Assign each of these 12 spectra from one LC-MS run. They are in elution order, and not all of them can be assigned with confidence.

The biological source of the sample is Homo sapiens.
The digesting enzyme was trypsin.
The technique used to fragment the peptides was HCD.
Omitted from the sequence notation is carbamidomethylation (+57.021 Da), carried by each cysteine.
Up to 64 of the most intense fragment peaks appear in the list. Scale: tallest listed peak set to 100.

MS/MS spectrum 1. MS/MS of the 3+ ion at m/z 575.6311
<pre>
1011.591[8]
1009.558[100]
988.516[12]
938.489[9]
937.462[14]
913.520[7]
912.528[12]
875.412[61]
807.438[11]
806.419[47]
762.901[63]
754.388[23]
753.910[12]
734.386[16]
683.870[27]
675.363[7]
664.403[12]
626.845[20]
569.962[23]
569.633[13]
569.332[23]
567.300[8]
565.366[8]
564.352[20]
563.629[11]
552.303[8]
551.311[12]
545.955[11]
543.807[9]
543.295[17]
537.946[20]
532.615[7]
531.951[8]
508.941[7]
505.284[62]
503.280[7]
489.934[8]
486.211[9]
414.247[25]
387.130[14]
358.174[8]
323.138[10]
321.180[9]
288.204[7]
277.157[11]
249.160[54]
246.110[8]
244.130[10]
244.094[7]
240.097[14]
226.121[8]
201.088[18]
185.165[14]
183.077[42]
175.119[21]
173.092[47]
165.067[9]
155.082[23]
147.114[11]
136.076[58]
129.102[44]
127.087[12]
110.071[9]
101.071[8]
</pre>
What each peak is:
m/z 175.119: y1
m/z 288.204: y2
m/z 564.352: y4
m/z 1009.558: y9
m/z 505.284: y9++
m/z 569.332: y10++
m/z 626.845: y11++
m/z 683.870: y12++
m/z 734.386: y13++
m/z 762.901: y14++
m/z 508.941: y14+++
m/z 806.419: y15++
m/z 537.946: y15+++
m/z 201.088: b2
m/z 754.388: y14-NH3++
m/z 183.077: b2-H2O
m/z 240.097: b3-H2O
m/z 173.092: a2
m/z 127.087: int PG-CO
m/z 155.082: int PG
m/z 244.130: int DK
m/z 246.110: int SGT
m/z 249.160: int YI-CO
m/z 277.157: int YI
m/z 358.174: int NDK
m/z 110.071: immonium H
m/z 136.076: immonium Y
Peptide: [Acetyl]-ASGTNDKPGGPHYILR, almost certain, 99%
Modifications: acetylation on the N-terminus
Matched intensity: 61%
Measured neutral mass: 1723.871 Da

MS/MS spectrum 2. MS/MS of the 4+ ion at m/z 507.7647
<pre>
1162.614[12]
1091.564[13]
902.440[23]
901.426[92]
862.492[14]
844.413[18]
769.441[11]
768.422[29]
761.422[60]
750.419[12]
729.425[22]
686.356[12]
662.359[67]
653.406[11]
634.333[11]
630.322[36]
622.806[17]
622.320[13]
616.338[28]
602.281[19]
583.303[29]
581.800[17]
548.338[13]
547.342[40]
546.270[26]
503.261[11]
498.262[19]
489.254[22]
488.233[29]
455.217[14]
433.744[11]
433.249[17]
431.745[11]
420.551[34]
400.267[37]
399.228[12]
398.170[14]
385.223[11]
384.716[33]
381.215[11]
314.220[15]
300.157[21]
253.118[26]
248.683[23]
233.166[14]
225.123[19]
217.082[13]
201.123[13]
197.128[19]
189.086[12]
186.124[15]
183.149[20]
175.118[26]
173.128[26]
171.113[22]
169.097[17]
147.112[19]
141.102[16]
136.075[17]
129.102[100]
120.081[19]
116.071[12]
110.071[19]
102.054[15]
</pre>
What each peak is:
m/z 175.118: y1
m/z 400.267: y3
m/z 547.342: y4
m/z 662.359: y5
m/z 761.422: y6
m/z 381.215: y6++
m/z 862.492: y7
m/z 431.745: y7++
m/z 489.254: y8++
m/z 1091.564: y9
m/z 546.270: y9++
m/z 581.800: y10++
m/z 630.322: y11++
m/z 420.551: y11+++
m/z 186.124: b2
m/z 314.220: b3
m/z 653.406: b6
m/z 768.422: b7
m/z 384.716: b7++
m/z 433.249: b8++
m/z 583.303: b11++
m/z 169.097: b2-NH3
m/z 750.419: b7-H2O
m/z 503.261: precursor-NH3++++
m/z 173.128: int TV-CO
m/z 189.086: int DT-CO
m/z 201.123: int TV
m/z 217.082: int DT
m/z 398.170: int DPAN
m/z 455.217: int PIED
m/z 102.054: immonium E
m/z 120.081: immonium F
Peptide: GKKPIEDPANDTVDFPKR isolated at M+1, highly likely, 85%
Modifications: none
Matched intensity: 50%
Measured neutral mass: 2027.030 Da (M+1 peak)

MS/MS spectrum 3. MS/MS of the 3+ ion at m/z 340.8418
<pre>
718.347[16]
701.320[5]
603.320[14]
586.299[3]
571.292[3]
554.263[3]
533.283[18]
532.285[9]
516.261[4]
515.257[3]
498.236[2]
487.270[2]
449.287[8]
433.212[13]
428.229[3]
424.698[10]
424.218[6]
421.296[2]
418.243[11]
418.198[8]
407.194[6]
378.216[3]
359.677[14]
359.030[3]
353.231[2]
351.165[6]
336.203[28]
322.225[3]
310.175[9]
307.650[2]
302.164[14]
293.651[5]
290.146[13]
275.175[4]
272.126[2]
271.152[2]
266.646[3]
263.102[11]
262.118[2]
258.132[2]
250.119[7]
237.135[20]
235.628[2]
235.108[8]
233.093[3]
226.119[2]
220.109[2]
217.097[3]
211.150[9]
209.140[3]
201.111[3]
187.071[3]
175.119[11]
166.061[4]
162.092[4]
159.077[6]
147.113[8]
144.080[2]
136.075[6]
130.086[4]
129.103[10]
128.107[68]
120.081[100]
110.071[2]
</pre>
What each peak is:
m/z 175.119: y1
m/z 290.146: y2
m/z 418.243: y3
m/z 532.285: y4
m/z 266.646: y4++
m/z 603.320: y5
m/z 302.164: y5++
m/z 718.347: y6
m/z 359.677: y6++
m/z 433.212: y7++
m/z 418.198: b3
m/z 201.111: y3-NH3++
m/z 515.257: y4-NH3
m/z 258.132: y4-NH3++
m/z 586.299: y5-NH3
m/z 293.651: y5-NH3++
m/z 701.320: y6-NH3
m/z 351.165: y6-NH3++
m/z 424.698: y7-NH3++
m/z 128.107: a1
m/z 275.175: a2
m/z 159.077: int DA-CO
m/z 187.071: int DA
m/z 235.108: int FD-CO
m/z 263.102: int FD
m/z 120.081: immonium F
Peptide: [Acetyl]-LFDANKDR, almost certain, 99%
Modifications: acetylation on the N-terminus
Matched intensity: 64%
Measured neutral mass: 1019.504 Da

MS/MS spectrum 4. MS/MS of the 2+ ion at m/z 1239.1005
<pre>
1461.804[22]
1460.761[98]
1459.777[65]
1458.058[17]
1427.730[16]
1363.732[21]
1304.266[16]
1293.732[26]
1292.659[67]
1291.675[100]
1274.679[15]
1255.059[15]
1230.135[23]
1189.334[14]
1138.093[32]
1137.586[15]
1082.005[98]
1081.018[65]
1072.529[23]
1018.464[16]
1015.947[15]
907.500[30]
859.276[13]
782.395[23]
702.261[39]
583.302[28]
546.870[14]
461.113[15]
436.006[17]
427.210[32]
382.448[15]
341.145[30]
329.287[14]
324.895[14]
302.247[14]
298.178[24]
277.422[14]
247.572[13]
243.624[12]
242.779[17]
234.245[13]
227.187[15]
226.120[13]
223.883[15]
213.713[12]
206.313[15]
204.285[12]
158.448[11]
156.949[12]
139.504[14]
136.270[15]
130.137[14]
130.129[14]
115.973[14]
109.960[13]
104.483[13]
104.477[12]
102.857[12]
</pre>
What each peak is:
m/z 427.210: y3
m/z 583.302: y5
m/z 1291.675: y12
m/z 1459.777: y14
m/z 1081.018: y20++
m/z 1274.679: y12-NH3
m/z 298.178: b3-H2O
m/z 702.261: int PQDCSN
Peptide: TTLPQDCSNPAPLSSPLNGVHDR isolated at M+1, about even, 60%
Measured neutral mass: 2476.186 Da (M+1 peak)

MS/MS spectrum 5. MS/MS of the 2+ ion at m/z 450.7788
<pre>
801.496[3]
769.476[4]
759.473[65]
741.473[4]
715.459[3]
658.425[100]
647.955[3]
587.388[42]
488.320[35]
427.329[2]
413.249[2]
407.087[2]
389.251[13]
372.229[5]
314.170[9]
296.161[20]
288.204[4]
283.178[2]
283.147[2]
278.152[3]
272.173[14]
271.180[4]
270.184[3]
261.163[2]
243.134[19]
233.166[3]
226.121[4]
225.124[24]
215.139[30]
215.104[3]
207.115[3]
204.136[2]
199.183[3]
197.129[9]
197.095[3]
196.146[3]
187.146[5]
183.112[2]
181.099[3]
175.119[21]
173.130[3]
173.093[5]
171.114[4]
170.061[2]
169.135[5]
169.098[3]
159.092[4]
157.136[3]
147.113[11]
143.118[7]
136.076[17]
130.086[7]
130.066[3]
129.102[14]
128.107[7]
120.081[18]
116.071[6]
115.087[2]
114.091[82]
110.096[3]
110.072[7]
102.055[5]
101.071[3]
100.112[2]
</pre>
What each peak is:
m/z 175.119: y1
m/z 288.204: y2
m/z 389.251: y3
m/z 488.320: y4
m/z 587.388: y5
m/z 658.425: y6
m/z 759.473: y7
m/z 243.134: b2
m/z 314.170: b3
m/z 271.180: y2-NH3
m/z 372.229: y3-NH3
m/z 225.124: b2-H2O
m/z 296.161: b3-H2O
m/z 114.091: a1
m/z 215.139: a2
m/z 143.118: int AV-CO
m/z 171.114: int AV
m/z 173.093: int TA
m/z 270.184: int AVV
Peptide: [Acetyl]-VTAVVTLR, almost certain, 99%
Modifications: acetylation on the N-terminus
Matched intensity: 70%
Measured neutral mass: 899.543 Da

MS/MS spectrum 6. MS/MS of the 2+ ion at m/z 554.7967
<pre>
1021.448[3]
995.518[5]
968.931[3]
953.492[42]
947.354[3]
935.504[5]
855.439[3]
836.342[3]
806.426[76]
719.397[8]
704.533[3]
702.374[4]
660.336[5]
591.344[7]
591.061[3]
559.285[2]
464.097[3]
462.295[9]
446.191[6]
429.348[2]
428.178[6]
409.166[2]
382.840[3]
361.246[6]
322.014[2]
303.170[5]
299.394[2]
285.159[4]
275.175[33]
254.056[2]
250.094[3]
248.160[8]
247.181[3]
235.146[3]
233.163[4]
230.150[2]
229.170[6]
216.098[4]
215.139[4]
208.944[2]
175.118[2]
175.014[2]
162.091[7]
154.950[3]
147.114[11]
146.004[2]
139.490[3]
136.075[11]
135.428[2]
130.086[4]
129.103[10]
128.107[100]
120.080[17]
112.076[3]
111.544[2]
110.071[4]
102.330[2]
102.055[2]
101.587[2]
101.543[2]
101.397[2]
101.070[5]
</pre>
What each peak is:
m/z 147.114: y1
m/z 248.160: y2
m/z 361.246: y3
m/z 462.295: y4
m/z 591.344: y5
m/z 719.397: y6
m/z 806.426: y7
m/z 953.492: y8
m/z 303.170: b2
m/z 129.103: y1-H2O
m/z 130.086: y1-NH3
m/z 230.150: y2-H2O
m/z 702.374: y6-NH3
m/z 285.159: b2-H2O
m/z 128.107: a1
m/z 275.175: a2
m/z 215.139: int TL
m/z 216.098: int SQ
m/z 446.191: int SQET
m/z 101.070: immonium Q
m/z 102.055: immonium E
m/z 120.080: immonium F
Peptide: [Acetyl]-IFSQETLTK, almost certain, 99%
Modifications: acetylation on the N-terminus
Matched intensity: 74%
Measured neutral mass: 1107.579 Da

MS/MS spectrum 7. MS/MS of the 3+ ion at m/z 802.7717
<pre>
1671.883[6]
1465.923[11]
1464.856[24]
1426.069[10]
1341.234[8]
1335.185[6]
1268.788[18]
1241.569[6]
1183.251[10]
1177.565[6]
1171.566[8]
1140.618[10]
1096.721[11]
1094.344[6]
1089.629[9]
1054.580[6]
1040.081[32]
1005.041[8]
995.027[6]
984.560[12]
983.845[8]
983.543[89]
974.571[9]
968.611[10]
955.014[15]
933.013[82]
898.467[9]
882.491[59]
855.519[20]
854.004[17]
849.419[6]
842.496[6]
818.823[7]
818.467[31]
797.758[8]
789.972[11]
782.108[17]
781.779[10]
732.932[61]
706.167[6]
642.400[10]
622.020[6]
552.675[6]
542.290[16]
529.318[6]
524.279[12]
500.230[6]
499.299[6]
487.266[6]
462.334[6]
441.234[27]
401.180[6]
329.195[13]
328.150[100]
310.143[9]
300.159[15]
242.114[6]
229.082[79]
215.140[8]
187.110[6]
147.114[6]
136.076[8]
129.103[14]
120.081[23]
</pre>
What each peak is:
m/z 329.195: y3
m/z 529.318: y5
m/z 642.400: y6
m/z 855.519: y8
m/z 1464.856: y14
m/z 732.932: y14++
m/z 818.467: y16++
m/z 882.491: y18++
m/z 933.013: y19++
m/z 983.543: y20++
m/z 1040.081: y21++
m/z 1089.629: y22++
m/z 229.082: b2
m/z 328.150: b3
m/z 441.234: b4
m/z 542.290: b5
m/z 310.143: b3-H2O
m/z 524.279: b5-H2O
m/z 1177.565: b13-H2O
m/z 300.159: a3
m/z 215.140: int LT
Peptide: [Acetyl]-ADVLTTGAGNPVGDKLNVITVGPR, highly likely, 90%
Modifications: acetylation on the N-terminus
Matched intensity: 65%
Measured neutral mass: 2405.293 Da

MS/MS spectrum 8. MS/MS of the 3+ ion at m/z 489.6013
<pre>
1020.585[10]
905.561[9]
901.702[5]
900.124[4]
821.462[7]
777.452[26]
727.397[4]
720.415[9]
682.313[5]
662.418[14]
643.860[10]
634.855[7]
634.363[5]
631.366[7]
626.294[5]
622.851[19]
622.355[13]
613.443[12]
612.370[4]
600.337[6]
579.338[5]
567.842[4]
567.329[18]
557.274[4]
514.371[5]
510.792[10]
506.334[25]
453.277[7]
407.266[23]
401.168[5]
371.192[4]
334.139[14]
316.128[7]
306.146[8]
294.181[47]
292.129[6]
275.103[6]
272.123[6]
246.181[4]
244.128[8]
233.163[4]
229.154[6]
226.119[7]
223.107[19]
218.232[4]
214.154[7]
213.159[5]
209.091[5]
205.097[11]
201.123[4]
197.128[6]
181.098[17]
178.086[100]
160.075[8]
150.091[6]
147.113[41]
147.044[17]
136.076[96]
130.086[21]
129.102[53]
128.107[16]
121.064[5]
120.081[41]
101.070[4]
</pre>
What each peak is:
m/z 147.113: y1
m/z 294.181: y2
m/z 407.266: y3
m/z 506.334: y4
m/z 662.418: y6
m/z 777.452: y7
m/z 905.561: y8
m/z 453.277: y8++
m/z 1020.585: y9
m/z 510.792: y9++
m/z 567.329: y10++
m/z 631.366: y11++
m/z 334.139: b2
m/z 129.102: y1-H2O
m/z 130.086: y1-NH3
m/z 622.355: y11-H2O++
m/z 622.851: y11-NH3++
m/z 316.128: b2-H2O
m/z 178.086: a1
m/z 306.146: a2
m/z 213.159: int VL
m/z 244.128: int DK
m/z 272.123: int DGV
m/z 371.192: int DGVV
m/z 101.070: immonium Q
m/z 120.081: immonium F
m/z 136.076: immonium Y
Peptide: [Acetyl]-YQLDKDGVVLFK, almost certain, 99%
Modifications: acetylation on the N-terminus
Matched intensity: 71%
Measured neutral mass: 1465.782 Da

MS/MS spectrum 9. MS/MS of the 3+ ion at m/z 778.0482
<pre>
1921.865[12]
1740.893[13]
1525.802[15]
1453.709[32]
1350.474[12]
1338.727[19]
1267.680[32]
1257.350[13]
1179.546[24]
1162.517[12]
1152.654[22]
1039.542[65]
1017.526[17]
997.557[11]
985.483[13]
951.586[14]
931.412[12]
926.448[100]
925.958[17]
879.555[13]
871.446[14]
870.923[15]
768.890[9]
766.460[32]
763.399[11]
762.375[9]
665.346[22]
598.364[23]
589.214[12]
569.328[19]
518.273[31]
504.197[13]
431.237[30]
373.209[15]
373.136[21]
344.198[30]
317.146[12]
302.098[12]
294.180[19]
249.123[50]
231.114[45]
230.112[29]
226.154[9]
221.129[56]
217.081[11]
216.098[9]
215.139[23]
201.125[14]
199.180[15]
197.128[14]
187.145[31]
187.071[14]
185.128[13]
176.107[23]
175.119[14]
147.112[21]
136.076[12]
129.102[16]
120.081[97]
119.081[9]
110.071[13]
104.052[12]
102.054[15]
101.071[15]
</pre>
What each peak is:
m/z 147.112: y1
m/z 294.180: y2
m/z 431.237: y3
m/z 518.273: y4
m/z 665.346: y5
m/z 926.448: y7
m/z 1039.542: y8
m/z 1453.709: y12
m/z 870.923: y15++
m/z 985.483: y17++
m/z 249.123: b2
m/z 129.102: y1-H2O
m/z 231.114: b2-H2O
m/z 344.198: b3-H2O
m/z 221.129: a2
m/z 187.071: int AD
m/z 187.145: int TL-CO
m/z 197.128: int TL-H2O
m/z 215.139: int TL
m/z 216.098: int QS
m/z 217.081: int SE
m/z 230.112: int TQ
m/z 302.098: int DAD
m/z 317.146: int TQS
m/z 373.136: int ADAD
m/z 101.071: immonium Q
m/z 102.054: immonium E
m/z 110.071: immonium H
m/z 120.081: immonium F
Peptide: FTLTQSEADADILFNFSHFK isolated at M+1, highly likely, 90%
Modifications: none
Matched intensity: 62%
Measured neutral mass: 2331.123 Da (M+1 peak)

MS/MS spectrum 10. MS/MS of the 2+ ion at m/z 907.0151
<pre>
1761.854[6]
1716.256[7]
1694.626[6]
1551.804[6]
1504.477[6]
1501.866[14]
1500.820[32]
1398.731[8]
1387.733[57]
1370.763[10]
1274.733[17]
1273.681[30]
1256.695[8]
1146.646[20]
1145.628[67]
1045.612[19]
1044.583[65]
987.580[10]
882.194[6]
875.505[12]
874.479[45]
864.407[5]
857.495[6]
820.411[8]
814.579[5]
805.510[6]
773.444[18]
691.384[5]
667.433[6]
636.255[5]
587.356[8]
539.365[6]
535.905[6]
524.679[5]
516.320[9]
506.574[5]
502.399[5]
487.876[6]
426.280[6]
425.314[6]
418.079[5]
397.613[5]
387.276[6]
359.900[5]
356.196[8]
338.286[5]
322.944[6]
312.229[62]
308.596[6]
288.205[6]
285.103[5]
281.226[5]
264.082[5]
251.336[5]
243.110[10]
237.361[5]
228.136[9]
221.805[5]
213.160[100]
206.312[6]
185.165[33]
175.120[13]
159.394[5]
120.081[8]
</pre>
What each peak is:
m/z 175.120: y1
m/z 288.205: y2
m/z 387.276: y3
m/z 516.320: y4
m/z 587.356: y5
m/z 773.444: y6
m/z 874.479: y7
m/z 987.580: y8
m/z 1044.583: y9
m/z 1145.628: y10
m/z 1273.681: y11
m/z 1387.733: y12
m/z 1500.820: y13
m/z 213.160: b2
m/z 312.229: b3
m/z 425.314: b4
m/z 539.365: b5
m/z 185.165: a2
m/z 228.136: int LN
m/z 243.110: int NQ
m/z 356.196: int LNQ
Peptide: VLVLNQTGITWAEVLR isolated at M+1, highly likely, 90%
Modifications: none
Matched intensity: 66%
Measured neutral mass: 1812.016 Da (M+1 peak)

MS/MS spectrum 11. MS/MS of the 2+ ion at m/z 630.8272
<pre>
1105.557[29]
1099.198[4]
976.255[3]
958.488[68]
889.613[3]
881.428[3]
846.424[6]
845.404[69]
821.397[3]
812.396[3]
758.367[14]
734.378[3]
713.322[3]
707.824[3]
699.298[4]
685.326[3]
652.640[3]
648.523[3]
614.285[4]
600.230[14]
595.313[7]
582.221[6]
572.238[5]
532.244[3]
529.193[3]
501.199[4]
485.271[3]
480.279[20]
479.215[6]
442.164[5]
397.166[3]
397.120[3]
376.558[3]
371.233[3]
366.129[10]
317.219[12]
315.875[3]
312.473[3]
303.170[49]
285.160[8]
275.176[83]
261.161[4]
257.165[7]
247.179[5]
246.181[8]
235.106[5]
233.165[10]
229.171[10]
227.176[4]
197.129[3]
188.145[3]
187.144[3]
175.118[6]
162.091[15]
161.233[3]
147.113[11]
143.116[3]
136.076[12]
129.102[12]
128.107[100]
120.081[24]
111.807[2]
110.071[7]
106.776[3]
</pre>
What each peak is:
m/z 147.113: y1
m/z 246.181: y2
m/z 317.219: y3
m/z 480.279: y4
m/z 595.313: y5
m/z 758.367: y6
m/z 845.404: y7
m/z 958.488: y8
m/z 1105.557: y9
m/z 303.170: b2
m/z 129.102: y1-H2O
m/z 285.160: b2-H2O
m/z 485.271: b4-H2O
m/z 128.107: a1
m/z 275.176: a2
m/z 233.165: int FL-CO
m/z 235.106: int YA
m/z 261.161: int FL
m/z 366.129: int SYD
m/z 442.164: int YDY
m/z 479.215: int LSYD
m/z 529.193: int SYDY
m/z 120.081: immonium F
m/z 136.076: immonium Y
Peptide: [Acetyl]-LFLSYDYAVK, almost certain, 99%
Modifications: acetylation on the N-terminus
Matched intensity: 77%
Measured neutral mass: 1259.640 Da

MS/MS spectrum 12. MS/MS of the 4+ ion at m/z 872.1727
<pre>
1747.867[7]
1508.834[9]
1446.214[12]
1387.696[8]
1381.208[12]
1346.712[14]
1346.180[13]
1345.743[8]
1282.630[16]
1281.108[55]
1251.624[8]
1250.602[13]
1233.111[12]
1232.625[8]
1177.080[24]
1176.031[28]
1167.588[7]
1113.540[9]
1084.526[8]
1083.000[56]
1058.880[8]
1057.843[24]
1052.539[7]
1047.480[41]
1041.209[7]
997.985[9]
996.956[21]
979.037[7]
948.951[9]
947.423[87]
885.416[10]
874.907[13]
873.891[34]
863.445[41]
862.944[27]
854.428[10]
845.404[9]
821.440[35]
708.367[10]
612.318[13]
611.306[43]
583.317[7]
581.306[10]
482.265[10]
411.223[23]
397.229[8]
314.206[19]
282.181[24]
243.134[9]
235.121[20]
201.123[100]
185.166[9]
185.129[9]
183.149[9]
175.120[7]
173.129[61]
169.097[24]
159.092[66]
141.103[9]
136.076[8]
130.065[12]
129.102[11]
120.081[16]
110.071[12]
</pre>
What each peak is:
m/z 175.120: y1
m/z 873.891: y15++
m/z 947.423: y16++
m/z 996.956: y17++
m/z 1047.480: y18++
m/z 1083.000: y19++
m/z 1176.031: y20++
m/z 1281.108: y22++
m/z 1057.843: y28+++
m/z 201.123: b2
m/z 314.206: b3
m/z 173.129: a2
m/z 141.103: int PA-CO
m/z 169.097: int PA
m/z 185.129: int AL
m/z 243.134: int LE
m/z 282.181: int LPA
m/z 411.223: int PALE
m/z 611.306: int PALEAE
m/z 110.071: immonium H
m/z 120.081: immonium F
m/z 136.076: immonium Y
m/z 159.092: immonium W
Peptide: SLLPALEAEPLWATVFGSQSHHEVTMSYPMR isolated at M+1, highly likely, 90%
Modifications: none
Matched intensity: 61%
Measured neutral mass: 3484.662 Da (M+1 peak)